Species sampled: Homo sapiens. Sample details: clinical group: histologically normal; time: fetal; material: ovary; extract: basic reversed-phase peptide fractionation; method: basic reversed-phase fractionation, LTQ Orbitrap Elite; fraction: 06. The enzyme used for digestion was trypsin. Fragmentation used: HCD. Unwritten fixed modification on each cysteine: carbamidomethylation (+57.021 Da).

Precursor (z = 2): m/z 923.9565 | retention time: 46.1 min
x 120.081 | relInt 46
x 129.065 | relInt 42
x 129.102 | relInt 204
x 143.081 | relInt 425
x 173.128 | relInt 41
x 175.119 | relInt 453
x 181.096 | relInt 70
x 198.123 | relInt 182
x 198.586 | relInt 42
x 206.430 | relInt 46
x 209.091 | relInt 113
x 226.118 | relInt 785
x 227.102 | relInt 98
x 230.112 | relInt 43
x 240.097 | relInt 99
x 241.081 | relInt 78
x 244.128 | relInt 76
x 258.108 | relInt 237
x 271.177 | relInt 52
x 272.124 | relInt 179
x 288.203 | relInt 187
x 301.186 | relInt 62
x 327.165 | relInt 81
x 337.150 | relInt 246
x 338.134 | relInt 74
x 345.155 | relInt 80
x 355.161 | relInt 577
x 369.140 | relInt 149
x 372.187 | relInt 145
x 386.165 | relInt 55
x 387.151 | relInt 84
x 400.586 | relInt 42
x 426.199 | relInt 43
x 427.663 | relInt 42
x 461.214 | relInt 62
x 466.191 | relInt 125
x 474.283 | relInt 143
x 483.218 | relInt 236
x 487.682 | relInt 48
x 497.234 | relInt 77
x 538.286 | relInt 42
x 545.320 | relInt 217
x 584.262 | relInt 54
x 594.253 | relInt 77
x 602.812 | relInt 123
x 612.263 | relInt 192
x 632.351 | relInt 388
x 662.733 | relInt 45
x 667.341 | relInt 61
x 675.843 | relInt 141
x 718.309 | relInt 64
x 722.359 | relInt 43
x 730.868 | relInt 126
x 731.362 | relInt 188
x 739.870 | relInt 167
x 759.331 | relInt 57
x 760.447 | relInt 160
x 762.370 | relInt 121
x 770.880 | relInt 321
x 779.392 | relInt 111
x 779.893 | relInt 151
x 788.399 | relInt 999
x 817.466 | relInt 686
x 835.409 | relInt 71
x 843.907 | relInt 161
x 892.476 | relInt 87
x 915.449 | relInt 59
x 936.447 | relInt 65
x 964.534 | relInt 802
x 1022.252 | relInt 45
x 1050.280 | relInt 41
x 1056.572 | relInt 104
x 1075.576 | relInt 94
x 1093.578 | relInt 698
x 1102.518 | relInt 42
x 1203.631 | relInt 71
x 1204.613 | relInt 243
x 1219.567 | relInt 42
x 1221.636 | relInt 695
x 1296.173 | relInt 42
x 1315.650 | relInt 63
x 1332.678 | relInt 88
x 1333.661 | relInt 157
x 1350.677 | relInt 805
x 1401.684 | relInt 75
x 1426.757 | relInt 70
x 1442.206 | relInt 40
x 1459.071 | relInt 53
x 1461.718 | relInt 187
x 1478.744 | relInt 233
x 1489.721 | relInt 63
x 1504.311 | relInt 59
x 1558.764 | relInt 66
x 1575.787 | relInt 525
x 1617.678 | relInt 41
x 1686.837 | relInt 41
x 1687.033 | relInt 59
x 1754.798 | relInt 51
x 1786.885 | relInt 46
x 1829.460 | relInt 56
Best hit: AAEPQEQEFGKSAWIR
Probability correct: 99%
Formula: C82H123N23O26
Calculated mass: 1845.9010 Da
Precursor error: -1.4 ppm
Bond coverage: 14 of 15
From protein: 182 kDa tankyrase-1-binding protein (TNKS1BP1, Q9C0C2)
Position in protein: 944-959
Fragment ions:
175.119,y1+
288.203,y2+
474.283,y3+
545.320,y4+
632.351,y5+
760.447,y6+
817.466,y7+
964.534,y8+
1093.578,y9+
1221.636,y10+
1350.677,y11+
675.843,y11++
1478.744,y12+
739.870,y12++
1575.787,y13+
788.399,y13++
143.081,b2+
272.124,b3+
497.234,b5+
271.177,y2-NH3+
1075.576,y9-H2O+
538.286,y9-H2O++
1203.631,y10-H2O+
1204.613,y10-NH3+
602.812,y10-NH3++
1332.678,y11-H2O+
1333.661,y11-NH3+
1461.718,y12-NH3+
730.868,y12-H2O++
731.362,y12-NH3++
1558.764,y13-NH3+
779.392,y13-H2O++
843.907,y14-H2O++
244.128,a3+
915.449,prec-NH3++
198.123,internal-PQ-CO
209.091,internal-EP-H2O
226.118,internal-PQ
227.102,internal-EP
230.112,internal-QE-CO
240.097,internal-QE-H2O
258.108,internal-QE
337.150,internal-EPQ-H2O
345.155,internal-SAW
355.161,internal-EPQ
369.140,internal-EQE-H2O
386.165,internal-QEQ
387.151,internal-EQE
426.199,internal-AEPQ
483.218,internal-PQEQ
612.263,internal-PQEQE
759.331,internal-PQEQEF
120.081,Imm-F
779.893,y13-H2O++ isotope